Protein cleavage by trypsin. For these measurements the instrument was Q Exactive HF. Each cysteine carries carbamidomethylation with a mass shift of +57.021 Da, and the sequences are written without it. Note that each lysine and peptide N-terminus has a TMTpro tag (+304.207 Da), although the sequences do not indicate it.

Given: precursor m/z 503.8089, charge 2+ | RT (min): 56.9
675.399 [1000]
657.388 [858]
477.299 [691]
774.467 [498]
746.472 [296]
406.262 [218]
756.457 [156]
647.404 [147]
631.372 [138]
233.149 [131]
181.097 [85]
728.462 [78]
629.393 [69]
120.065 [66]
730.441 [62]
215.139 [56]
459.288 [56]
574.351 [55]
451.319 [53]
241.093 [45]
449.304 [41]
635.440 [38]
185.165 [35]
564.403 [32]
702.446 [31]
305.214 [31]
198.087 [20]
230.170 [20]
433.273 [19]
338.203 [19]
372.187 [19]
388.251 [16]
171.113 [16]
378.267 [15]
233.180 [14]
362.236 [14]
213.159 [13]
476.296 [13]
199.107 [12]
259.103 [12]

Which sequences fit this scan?
TAPTVIT (0.99)

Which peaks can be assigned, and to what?
y1: 120.065
internal PT-CO: 171.113
internal PT-H2O: 181.097
internal VI-CO: 185.165
internal PT: 199.107
internal VI: 213.159
y2-H2O: 215.139
y2: 233.149
whole tag: 305.214
a1: 378.267
b1: 406.262
a2: 449.304
b2-H2O: 459.288
b2: 477.299
b3: 574.351
a4: 647.404
b4-H2O: 657.388
b4: 675.399
a5: 746.472
b5-H2O: 756.457
b5: 774.467

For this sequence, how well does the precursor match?
The theoretical m/z is 503.8088, which gives an error of +0.1 ppm.